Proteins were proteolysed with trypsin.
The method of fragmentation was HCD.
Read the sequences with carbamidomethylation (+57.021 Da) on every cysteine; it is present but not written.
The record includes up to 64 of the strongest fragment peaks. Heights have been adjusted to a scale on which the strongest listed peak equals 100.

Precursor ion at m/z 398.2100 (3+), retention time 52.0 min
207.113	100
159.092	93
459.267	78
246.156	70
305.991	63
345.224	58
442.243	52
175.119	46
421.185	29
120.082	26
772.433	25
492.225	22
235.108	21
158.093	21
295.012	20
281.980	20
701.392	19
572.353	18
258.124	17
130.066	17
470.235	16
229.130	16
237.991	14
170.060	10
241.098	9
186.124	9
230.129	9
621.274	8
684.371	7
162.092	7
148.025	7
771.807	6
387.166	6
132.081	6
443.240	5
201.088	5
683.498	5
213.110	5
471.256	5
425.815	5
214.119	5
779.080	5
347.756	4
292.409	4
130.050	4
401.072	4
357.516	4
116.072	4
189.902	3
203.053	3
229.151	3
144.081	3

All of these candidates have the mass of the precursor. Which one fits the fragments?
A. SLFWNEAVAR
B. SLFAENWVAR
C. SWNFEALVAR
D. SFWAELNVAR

Candidate D: SFWAELNVAR.

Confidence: confident
Identified fragments: 175.119 -> y1 | 246.156 -> y2 | 345.224 -> y3 | 459.267 -> y4 | 572.353 -> y5 | 701.392 -> y6 | 772.433 -> y7 | 235.108 -> b2 | 421.185 -> b3 | 492.225 -> b4 | 621.274 -> b5 | 158.093 -> y1-NH3 | 229.130 -> y2-NH3 | 442.243 -> y4-NH3 | 684.371 -> y6-NH3 | 207.113 -> a2 | 186.124 -> internal-NV-CO | 201.088 -> internal-AE | 214.119 -> internal-NV | 230.129 -> internal-WA-CO | 258.124 -> internal-WA | 387.166 -> internal-WAE | 120.082 -> Imm-F | 159.092 -> Imm-W